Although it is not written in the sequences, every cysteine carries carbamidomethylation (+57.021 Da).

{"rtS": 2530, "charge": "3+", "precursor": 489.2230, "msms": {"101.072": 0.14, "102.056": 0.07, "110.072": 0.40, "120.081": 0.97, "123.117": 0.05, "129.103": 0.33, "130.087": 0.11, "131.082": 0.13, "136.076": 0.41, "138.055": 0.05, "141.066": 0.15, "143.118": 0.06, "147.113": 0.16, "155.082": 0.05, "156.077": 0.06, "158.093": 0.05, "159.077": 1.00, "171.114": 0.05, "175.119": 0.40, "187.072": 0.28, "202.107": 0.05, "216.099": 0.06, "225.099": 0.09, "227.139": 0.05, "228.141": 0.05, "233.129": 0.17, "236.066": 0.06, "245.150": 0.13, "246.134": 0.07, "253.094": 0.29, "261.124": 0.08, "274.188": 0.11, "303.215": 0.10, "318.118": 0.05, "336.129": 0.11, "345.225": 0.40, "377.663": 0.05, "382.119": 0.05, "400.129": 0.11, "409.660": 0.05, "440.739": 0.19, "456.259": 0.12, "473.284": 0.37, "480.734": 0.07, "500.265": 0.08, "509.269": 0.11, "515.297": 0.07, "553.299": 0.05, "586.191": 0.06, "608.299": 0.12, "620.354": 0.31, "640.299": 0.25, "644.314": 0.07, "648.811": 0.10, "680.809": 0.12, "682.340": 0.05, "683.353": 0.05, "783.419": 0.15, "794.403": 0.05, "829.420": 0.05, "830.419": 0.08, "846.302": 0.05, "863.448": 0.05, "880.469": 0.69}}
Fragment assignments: 159.077: a2 | 120.081: imm. F | 880.469: y7 | 136.076: imm. Y | 175.119: y1 | 345.225: y3 | 110.072: imm. H | 473.284: y4 | 620.354: y5 | 253.094: internal DH | 187.072: b2 | 640.299: y10++ | 440.739: y7++ | 233.129: internal PY-CO | 783.419: y6 | 101.072: imm. Q | 456.259: y4-NH3 | 608.299: y10-CH4SO++ | 274.188: y2 | 400.129: internal M[Oxidation]DH | 509.269: y8++ | 225.099: internal DH-CO | 261.124: internal PY | 586.191: b5 | 143.118: internal AV-CO | 863.448: y7-NH3 | 171.114: internal AV | 158.093: y1-NH3
Interpretation: DAM[Oxidation]DHPYFQAVR
Est. probability: 0.99
Molecular formula: C64H92N18O20S; Calculated mass: 1464.6456 Da; Precursor mass error: +1.1 ppm; Intensity explained: 72%; Cleavages seen: 9 of 11; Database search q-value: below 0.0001; Protein: non-specific serine/threonine protein kinase (Esi_0174_0014, D8LGL7); Location: 312-323; Species: Ectocarpus siliculosus; Precursor neutral mass: 1464.647 Da; Residues the ladder does not order: D1-A2, M3-D4

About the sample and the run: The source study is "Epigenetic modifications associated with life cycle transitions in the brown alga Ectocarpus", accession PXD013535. In terms of species, the sample is from Ectocarpus siliculosus. Conditions of this sample: strain: Ec32; material: histones from isolated nuclei; extract: acid-extracted histones, SDS-PAGE gel band, protease digest. The proteins underwent trypsin digestion. Instrument: Q Exactive HF-X (fragmentation by HCD).